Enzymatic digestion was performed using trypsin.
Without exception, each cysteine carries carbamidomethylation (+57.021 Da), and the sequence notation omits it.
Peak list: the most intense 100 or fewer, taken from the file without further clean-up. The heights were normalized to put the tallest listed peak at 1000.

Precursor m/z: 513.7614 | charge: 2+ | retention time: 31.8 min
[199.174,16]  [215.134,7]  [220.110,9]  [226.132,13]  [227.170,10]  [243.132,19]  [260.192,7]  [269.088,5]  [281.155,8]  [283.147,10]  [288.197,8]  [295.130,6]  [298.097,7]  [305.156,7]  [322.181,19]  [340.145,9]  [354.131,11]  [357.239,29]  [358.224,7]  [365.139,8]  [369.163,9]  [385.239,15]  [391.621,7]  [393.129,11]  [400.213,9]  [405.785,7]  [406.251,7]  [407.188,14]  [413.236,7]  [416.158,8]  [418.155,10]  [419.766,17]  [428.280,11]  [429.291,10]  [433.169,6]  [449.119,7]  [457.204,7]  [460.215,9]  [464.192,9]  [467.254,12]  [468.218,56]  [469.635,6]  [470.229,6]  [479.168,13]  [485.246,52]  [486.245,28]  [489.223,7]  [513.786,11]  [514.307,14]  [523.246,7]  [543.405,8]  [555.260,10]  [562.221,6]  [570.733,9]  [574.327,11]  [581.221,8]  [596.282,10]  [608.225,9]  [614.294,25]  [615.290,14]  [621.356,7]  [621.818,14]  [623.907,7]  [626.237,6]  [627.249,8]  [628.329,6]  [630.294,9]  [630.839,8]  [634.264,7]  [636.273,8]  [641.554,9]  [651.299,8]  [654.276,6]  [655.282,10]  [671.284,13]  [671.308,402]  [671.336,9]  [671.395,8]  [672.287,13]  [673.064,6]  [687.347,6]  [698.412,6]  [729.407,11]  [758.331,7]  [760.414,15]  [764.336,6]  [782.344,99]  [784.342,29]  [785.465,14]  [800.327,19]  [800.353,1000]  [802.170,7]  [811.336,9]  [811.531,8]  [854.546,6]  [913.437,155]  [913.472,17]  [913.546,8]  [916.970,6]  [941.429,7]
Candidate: LIEGEYFR (secure, 99%)
PTMs: none
Residues the ladder does not order: F7-R8
Marked peaks: 227.17 = b2 | 243.13 = internal IE | 305.16 = y2-17 | 322.18 = y2 | 385.24 = a4 | 413.24 = b4 | 468.22 = y3-17 | 485.25 = y3 | 486.25 = y3 13C | 596.28 = y4-18 | 614.29 = y4 | 654.28 = y5-17 | 671.31 = y5 | 782.34 = y6-18 | 800.35 = y6 | 913.44 = y7